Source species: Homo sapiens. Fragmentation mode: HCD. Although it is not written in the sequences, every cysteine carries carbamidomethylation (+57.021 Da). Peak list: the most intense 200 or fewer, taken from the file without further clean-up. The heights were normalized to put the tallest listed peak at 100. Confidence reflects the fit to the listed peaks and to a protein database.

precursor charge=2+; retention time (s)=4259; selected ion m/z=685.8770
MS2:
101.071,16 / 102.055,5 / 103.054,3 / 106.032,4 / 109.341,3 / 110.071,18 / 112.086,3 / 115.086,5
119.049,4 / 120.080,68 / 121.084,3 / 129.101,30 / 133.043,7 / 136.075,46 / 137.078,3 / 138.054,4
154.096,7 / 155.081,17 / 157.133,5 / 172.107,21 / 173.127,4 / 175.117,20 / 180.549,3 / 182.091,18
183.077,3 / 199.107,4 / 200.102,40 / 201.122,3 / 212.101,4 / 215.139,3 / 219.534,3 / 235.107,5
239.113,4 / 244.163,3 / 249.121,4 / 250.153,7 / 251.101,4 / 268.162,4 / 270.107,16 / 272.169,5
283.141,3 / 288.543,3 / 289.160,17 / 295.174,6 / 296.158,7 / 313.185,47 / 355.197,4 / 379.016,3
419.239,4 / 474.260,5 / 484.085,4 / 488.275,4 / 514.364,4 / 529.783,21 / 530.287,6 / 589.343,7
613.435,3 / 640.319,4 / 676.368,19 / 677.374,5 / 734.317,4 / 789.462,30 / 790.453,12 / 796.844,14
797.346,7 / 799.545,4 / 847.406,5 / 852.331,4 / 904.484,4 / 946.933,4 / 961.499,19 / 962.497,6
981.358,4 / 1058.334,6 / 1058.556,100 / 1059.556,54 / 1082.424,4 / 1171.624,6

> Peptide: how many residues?
13 residues in total.

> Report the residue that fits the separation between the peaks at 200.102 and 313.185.
The gap amounts to 113.083; the matching residue is leucine or isoleucine (L/I) at residue mass 113.084.

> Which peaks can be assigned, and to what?
175.117  y1+
272.169  y2+
419.239  y3+
589.343  y5+
676.368  y6+
789.462  y7+
904.484  y8+
961.499  y9+
1058.556  y10+
529.783  y10++
1171.624  y11+
200.102  b2+
313.185  b3+
182.091  b2-H2O+
183.077  b2-NH3+
295.174  b3-H2O+
296.158  b3-NH3+
101.071  a1+
172.107  a2+
155.081  int(PG)
173.127  int(LS-CO)
201.122  int(LS)
268.162  int(LPG)
270.107  int(PGD)
112.086  imm. R-NH3
120.080  imm. F
121.084  imm. F 13C
530.287  y10++ 13C
677.374  y6+ 13C
962.497  y9+ 13C
1059.556  y10+ 13C

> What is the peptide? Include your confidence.
QALPGDLSGLFPR
Match confidence: 99%

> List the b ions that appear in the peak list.
b2 and b3.